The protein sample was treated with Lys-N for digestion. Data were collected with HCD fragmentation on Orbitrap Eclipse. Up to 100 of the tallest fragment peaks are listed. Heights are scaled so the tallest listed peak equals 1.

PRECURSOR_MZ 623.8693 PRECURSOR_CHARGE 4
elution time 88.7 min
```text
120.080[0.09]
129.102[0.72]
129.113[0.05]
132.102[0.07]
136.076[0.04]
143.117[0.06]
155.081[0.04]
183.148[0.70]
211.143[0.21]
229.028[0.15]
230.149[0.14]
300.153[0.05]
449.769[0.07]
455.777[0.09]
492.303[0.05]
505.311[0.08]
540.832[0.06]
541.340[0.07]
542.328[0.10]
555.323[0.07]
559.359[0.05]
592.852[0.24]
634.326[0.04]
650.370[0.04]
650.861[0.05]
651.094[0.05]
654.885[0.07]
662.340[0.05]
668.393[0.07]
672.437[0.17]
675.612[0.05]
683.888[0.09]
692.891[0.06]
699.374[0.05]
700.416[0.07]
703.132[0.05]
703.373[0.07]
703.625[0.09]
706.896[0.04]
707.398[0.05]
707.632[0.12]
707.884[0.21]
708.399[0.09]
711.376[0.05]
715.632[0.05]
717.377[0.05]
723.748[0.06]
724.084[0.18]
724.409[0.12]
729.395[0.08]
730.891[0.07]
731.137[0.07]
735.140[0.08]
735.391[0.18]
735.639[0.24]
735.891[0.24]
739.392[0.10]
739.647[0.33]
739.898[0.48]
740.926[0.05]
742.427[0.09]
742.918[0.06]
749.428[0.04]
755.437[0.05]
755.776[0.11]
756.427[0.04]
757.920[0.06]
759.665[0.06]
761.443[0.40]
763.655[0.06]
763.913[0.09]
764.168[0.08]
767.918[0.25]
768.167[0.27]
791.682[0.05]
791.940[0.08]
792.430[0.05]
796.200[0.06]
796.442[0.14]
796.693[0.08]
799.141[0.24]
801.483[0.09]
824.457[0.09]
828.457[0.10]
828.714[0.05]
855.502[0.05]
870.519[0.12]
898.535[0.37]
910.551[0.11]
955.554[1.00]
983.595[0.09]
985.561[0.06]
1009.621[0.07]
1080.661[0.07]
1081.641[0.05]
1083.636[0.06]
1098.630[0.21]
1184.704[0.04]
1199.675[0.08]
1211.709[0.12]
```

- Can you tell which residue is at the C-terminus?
  Leucine or isoleucine, L/I.

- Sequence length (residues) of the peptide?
  A total of 23 residues.

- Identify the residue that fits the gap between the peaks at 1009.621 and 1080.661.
  For a gap of 71.040, the match is alanine (A), with residue mass 71.037.

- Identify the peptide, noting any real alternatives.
  1) PILYRPVAVALDTKGPEIRTGLI	0.99

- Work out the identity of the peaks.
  {"129.113": "immonium R", "132.102": "y1", "136.076": "immonium Y", "183.148": "a2", "211.143": "b2", "300.153": "int ALD", "449.769": "y8^2", "455.777": "b8^2", "505.311": "b9^2", "540.832": "b10^2", "541.340": "y5-18", "542.328": "y10^2", "559.359": "y5", "592.852": "y11^2", "650.370": "y12^2", "654.885": "b12^2", "672.437": "y6", "723.748": "y20^3", "742.427": "y14^2", "761.443": "y21^3", "799.141": "y22^3", "801.483": "y7", "898.535": "y8", "910.551": "b8", "955.554": "y9", "1009.621": "b9", "1080.661": "b10", "1083.636": "y10", "1184.704": "y11"}

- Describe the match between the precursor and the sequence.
  Taking 623.8704 as the calculated m/z, the error equals -1.8 ppm.

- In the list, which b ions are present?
  b2, b8, b9, b10 and b12.

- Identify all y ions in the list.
  y1, y5, y6, y7, y8, y9, y10, y11, y12, y14, y20, y21 and y22.

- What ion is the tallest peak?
  m/z 955.554 represents y9, namely the last 9 residues (GPEIRTGLI), charge 1+.